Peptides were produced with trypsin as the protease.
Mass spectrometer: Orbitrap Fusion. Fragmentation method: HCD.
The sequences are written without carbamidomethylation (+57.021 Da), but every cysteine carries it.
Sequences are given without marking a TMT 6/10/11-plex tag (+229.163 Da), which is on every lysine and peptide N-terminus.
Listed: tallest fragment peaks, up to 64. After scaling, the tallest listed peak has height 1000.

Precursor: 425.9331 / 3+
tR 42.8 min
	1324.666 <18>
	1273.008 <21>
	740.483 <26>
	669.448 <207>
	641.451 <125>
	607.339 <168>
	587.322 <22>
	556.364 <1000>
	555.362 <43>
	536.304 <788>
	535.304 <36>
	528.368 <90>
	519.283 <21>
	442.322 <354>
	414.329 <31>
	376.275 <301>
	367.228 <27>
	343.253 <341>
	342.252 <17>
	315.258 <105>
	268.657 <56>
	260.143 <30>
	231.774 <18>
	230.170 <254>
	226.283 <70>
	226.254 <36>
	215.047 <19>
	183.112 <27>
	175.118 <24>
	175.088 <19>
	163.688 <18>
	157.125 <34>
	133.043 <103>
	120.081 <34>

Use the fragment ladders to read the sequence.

With m/z 425.9331 and charge 3+, the precursor has a neutral mass of 1274.777 Da.

y-ion ladder, read starting at the C-terminus, from H2O plus a proton (19.018):
y1 376.275: +357.257 = K(+229.16)
y2 536.304: +160.029 = C(+57.02)
y3 607.339: +71.035 = A
Between the last y ion and the whole peptide (MH+): 668.45 = an unassigned stretch

Series: b; read from: N-terminus; start: a proton (1.007):
b1 343.253: +342.246 = L/I with the terminal +229.16
b2 442.322: +99.069 = V
b3 556.364: +114.042 = N
b4 669.448: +113.084 = L/I
b5 740.483: +71.035 = A
Last b ion to MH+ minus water: 517.29 = a gap consistent with C(+57.02) + K(+229.16)

Record: peptide IVNLACK, matched; mass 1274.779 Da, calculated. The mass differences alone cannot distinguish L from I.

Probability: 99%
Peak identities: {"556.364": "b3", "536.304": "y2", "442.322": "b2", "343.253": "b1", "376.275": "y1", "230.170": "whole tag", "669.448": "b4", "607.339": "y3", "641.451": "a4", "315.258": "a1", "133.043": "immonium C(cam)", "528.368": "a3", "268.657": "y2++", "414.329": "a2", "260.143": "y2-NH3++", "740.483": "b5", "519.283": "y2-NH3"}